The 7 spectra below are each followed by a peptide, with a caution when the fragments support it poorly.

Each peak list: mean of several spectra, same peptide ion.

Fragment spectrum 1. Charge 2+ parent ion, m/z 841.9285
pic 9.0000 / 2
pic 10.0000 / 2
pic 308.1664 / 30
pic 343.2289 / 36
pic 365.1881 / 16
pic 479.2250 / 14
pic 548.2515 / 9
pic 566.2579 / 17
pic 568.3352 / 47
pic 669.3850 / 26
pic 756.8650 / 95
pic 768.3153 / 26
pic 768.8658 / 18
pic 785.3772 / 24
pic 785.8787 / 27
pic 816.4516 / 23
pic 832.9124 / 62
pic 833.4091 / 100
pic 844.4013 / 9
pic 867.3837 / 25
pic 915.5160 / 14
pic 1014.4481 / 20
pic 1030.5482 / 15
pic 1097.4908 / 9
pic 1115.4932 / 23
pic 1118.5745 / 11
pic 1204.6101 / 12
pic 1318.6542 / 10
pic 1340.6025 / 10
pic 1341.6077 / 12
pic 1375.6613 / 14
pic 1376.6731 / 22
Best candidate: LGHGNSSDVFTPQPVK 99%
Backbone bonds with an ion: 13 of 15
Assignments: {"308.1664": "b3", "343.2289": "y3", "365.1881": "b4", "479.2250": "b5", "548.2515": "b6-H2O", "566.2579": "b6", "568.3352": "y5", "669.3850": "y6", "756.8650": "y14(2+)", "768.3153": "b8", "768.8658": "b15(2+)", "785.3772": "y15(2+)", "785.8787": "y15(2+) isotope", "816.4516": "y7", "832.9124": "precursor-H2O(2+)", "833.4091": "precursor-NH3(2+)", "867.3837": "b9", "915.5160": "y8", "1014.4481": "b10", "1030.5482": "y9", "1097.4908": "b11-H2O", "1115.4932": "b11", "1204.6101": "y11", "1318.6542": "y12", "1340.6025": "b13", "1341.6077": "b13 isotope", "1375.6613": "y13", "1376.6731": "y13 isotope"}

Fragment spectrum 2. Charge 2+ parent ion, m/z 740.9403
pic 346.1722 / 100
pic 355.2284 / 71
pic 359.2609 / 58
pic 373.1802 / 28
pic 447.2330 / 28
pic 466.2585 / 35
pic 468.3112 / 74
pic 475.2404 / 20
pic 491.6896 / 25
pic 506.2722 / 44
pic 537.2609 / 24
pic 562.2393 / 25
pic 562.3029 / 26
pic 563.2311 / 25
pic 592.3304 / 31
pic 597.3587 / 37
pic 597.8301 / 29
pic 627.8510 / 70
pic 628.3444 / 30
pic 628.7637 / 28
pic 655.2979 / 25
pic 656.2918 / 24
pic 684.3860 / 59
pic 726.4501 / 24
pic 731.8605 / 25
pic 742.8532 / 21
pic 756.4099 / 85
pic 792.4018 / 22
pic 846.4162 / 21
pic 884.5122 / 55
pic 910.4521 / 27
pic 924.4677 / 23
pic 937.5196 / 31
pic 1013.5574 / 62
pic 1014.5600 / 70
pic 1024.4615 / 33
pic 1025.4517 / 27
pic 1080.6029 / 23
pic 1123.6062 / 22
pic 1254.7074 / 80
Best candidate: IIAGLEKPDGGAVIK 99%
Backbone bonds with an ion: 9 of 14
Assignments: {"355.2284": "b4", "359.2609": "y3", "468.3112": "b5", "592.3304": "y12(2+)", "597.3587": "b6", "627.8510": "y13(2+)", "628.3444": "y13(2+) isotope", "684.3860": "y14(2+)", "756.4099": "y8", "884.5122": "y9", "937.5196": "b9", "1013.5574": "y10", "1014.5600": "y10 isotope", "1254.7074": "y13"}

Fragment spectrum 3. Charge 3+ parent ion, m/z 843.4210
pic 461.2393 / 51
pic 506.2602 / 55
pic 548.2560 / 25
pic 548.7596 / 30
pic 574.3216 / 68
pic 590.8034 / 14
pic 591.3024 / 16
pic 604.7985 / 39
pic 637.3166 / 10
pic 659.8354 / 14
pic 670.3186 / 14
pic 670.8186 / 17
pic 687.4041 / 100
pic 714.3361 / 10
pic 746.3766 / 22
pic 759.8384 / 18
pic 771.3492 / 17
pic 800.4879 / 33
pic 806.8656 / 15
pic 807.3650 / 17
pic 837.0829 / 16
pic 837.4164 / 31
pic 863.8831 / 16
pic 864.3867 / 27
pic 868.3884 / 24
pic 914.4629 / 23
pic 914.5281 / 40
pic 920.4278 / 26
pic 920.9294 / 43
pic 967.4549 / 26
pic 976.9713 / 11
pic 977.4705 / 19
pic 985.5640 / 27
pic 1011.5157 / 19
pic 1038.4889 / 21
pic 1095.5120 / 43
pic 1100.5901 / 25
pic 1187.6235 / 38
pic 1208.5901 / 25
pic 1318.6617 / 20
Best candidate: IDSHLAC[+57.0215]AVAGIMSDANILIN[+0.9840]TAR[+0.9840] 75% or IDSHLAC[+57.0215]AVAGIMSDAN[+0.9840]ILINTAR[+0.9840] 20%
Assignments, taking the likeliest candidate: {"548.2560": "b11(2+)", "548.7596": "b11(2+) isotope", "604.7985": "b12(2+)", "637.3166": "b6", "670.3186": "b13(2+)", "670.8186": "b13(2+) isotope", "771.3492": "b15(2+)", "806.8656": "b16(2+)", "807.3650": "b16(2+) isotope", "837.4164": "precursor-H2O(3+)", "863.8831": "b17(2+)", "864.3867": "b17(2+) isotope", "868.3884": "b8", "920.4278": "b18(2+)", "920.9294": "b18(2+) isotope", "967.4549": "b9", "976.9713": "b19(2+)", "977.4705": "b19(2+) isotope", "1038.4889": "b10", "1095.5120": "b11", "1208.5901": "b12"}

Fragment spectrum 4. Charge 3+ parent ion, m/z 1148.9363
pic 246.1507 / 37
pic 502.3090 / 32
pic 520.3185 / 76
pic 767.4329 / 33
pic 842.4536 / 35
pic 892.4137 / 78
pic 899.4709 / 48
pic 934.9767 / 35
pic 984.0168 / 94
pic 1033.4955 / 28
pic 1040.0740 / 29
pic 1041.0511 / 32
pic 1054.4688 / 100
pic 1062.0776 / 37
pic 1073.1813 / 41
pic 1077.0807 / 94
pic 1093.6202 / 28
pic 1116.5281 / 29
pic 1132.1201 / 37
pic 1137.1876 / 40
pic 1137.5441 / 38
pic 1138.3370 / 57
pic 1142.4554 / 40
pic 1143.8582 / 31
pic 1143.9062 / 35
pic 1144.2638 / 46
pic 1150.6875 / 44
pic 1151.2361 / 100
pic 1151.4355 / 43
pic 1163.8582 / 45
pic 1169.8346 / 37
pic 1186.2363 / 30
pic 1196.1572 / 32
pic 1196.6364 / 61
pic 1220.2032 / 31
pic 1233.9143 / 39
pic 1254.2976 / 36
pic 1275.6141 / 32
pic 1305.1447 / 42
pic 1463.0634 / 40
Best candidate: ILGVHIMAPNAGEIIHEAVIALQYGASSEDVAR 60%
Assignments: {"246.1507": "y2", "502.3090": "b5-H2O", "520.3185": "b5", "1040.0740": "b20(2+)", "1054.4688": "y10", "1132.1201": "b22(2+)", "1196.1572": "b23(2+)"}

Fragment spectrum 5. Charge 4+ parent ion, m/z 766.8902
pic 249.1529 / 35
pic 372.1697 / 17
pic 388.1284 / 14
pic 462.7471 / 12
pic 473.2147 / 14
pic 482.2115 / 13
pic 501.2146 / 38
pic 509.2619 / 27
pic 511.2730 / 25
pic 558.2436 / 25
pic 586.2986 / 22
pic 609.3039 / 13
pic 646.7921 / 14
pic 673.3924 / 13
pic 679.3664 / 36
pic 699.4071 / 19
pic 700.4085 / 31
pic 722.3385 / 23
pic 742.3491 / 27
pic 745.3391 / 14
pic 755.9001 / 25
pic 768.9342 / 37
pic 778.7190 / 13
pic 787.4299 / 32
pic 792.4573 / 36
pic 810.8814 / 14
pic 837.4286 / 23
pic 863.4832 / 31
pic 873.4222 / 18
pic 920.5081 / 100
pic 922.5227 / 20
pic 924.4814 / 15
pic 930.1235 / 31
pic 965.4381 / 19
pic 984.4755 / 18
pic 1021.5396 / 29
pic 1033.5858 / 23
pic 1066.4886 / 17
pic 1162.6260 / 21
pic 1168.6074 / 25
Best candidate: IYGIDAVHGHNN[+0.9840]VYGATIFPHNVGLGATR 50% or IYGIDAVHGHN[+0.9840]NVYGATIFPHNVGLGATR 40%
Assignments, taking the likeliest candidate: {"249.1529": "a2", "462.7471": "y9(2+)", "511.2730": "y10(2+)", "646.7921": "b12(2+)", "673.3924": "y7", "755.9001": "y15(2+)", "787.4299": "y8", "837.4286": "y16(2+)", "873.4222": "y25(3+)", "924.4814": "y9", "930.1235": "y27(3+)", "984.4755": "y28(3+)", "1021.5396": "y10", "1168.6074": "y11"}

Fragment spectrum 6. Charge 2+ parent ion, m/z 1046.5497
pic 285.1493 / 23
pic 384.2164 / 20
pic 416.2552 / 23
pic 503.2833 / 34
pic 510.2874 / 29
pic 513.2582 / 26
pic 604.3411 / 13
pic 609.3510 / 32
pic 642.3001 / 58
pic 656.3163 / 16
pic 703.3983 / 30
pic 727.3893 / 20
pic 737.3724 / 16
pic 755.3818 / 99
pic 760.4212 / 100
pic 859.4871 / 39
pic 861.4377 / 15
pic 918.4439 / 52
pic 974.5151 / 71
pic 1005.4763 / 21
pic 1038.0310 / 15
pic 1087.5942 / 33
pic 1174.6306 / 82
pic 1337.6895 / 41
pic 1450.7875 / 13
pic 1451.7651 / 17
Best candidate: GVQVEELYSLDVGSLSQLR 99%
Backbone bonds with an ion: 13 of 18
Assignments: {"285.1493": "b3", "384.2164": "b4", "416.2552": "y3", "503.2833": "y4", "513.2582": "b5", "642.3001": "b6", "703.3983": "y6", "727.3893": "a7", "737.3724": "b7-H2O", "755.3818": "b7", "760.4212": "y7", "859.4871": "y8", "918.4439": "b8", "974.5151": "y9", "1005.4763": "b9", "1038.0310": "precursor-NH3(2+)", "1087.5942": "y10", "1174.6306": "y11", "1337.6895": "y12", "1450.7875": "y13"}

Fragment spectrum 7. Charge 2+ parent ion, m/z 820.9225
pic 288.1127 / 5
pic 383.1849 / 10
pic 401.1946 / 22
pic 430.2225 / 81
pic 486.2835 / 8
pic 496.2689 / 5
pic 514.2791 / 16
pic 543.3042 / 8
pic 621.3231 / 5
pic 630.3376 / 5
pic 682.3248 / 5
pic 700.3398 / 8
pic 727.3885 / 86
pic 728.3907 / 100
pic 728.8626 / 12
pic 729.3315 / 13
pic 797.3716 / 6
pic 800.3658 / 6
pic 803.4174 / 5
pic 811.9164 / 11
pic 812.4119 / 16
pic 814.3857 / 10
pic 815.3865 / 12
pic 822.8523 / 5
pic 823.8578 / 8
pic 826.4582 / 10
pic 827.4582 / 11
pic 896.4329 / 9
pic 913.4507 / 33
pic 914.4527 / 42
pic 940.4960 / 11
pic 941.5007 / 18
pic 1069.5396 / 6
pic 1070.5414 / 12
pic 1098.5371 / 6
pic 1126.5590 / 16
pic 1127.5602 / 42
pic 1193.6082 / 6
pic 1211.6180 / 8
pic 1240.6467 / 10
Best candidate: IASELGEN[+0.9840]VPSLPEGK 99%
Backbone bonds with an ion: 10 of 15
Assignments: {"383.1849": "b4-H2O", "401.1946": "b4", "430.2225": "y4", "496.2689": "b5-H2O", "514.2791": "b5", "543.3042": "y5", "630.3376": "y6", "682.3248": "b7-H2O", "700.3398": "b7", "727.3885": "y7", "728.8626": "y14(2+)", "797.3716": "b8-H2O", "811.9164": "precursor-H2O(2+)", "812.4119": "precursor-NH3(2+)", "815.3865": "b8", "826.4582": "y8", "827.4582": "y8 isotope", "896.4329": "b9-H2O", "914.4527": "b9", "941.5007": "y9", "1070.5414": "y10", "1098.5371": "b11", "1127.5602": "y11", "1193.6082": "b12-H2O", "1211.6180": "b12", "1240.6467": "y12"}

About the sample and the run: Sampled organism(s): Zea mays. How were the ions fragmented? By CID.